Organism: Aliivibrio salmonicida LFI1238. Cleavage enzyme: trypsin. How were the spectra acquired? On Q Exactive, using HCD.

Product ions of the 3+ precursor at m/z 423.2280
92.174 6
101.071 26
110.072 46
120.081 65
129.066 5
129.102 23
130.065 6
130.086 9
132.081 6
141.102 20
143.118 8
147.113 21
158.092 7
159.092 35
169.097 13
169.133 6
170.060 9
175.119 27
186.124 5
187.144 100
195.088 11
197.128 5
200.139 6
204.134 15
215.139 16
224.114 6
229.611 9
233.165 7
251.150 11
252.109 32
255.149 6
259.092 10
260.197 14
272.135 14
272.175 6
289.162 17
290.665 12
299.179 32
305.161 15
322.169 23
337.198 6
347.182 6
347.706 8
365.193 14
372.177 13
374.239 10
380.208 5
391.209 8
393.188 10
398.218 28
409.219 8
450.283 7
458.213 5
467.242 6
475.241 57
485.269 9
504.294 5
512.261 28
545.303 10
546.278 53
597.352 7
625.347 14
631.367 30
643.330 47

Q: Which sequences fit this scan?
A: FLHNIPAWNR, 99%

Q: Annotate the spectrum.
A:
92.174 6 n/a
101.071 26 n/a
110.072 46 imm. H
120.081 65 imm. F
129.066 5 n/a
129.102 23 n/a
130.065 6 n/a
130.086 9 n/a
132.081 6 n/a
141.102 20 int. PA-CO
143.118 8 n/a
147.113 21 n/a
158.092 7 y1-NH3
159.092 35 imm. W
169.097 13 int. PA
169.133 6 n/a
170.060 9 n/a
175.119 27 y1
186.124 5 n/a
187.144 100 n/a
195.088 11 n/a
197.128 5 n/a
200.139 6 n/a
204.134 15 n/a
215.139 16 n/a
224.114 6 int. HN-CO
229.611 9 y3-NH3(2+)
233.165 7 a2
251.150 11 int. LH
252.109 32 int. HN
255.149 6 n/a
259.092 10 n/a
260.197 14 n/a
272.135 14 y2-NH3
272.175 6 n/a
289.162 17 y2
290.665 12 n/a
299.179 32 n/a
305.161 15 n/a
322.169 23 y5(2+)
337.198 6 n/a
347.182 6 n/a
347.706 8 n/a
365.193 14 int. LHN
372.177 13 n/a
374.239 10 n/a
380.208 5 b3-H2O
391.209 8 n/a
393.188 10 n/a
398.218 28 b3
409.219 8 n/a
450.283 7 n/a
458.213 5 y3-NH3
467.242 6 n/a
475.241 57 y3
485.269 9 n/a
504.294 5 n/a
512.261 28 b4
545.303 10 n/a
546.278 53 y4
597.352 7 a5
625.347 14 b5
631.367 30 n/a
643.330 47 y5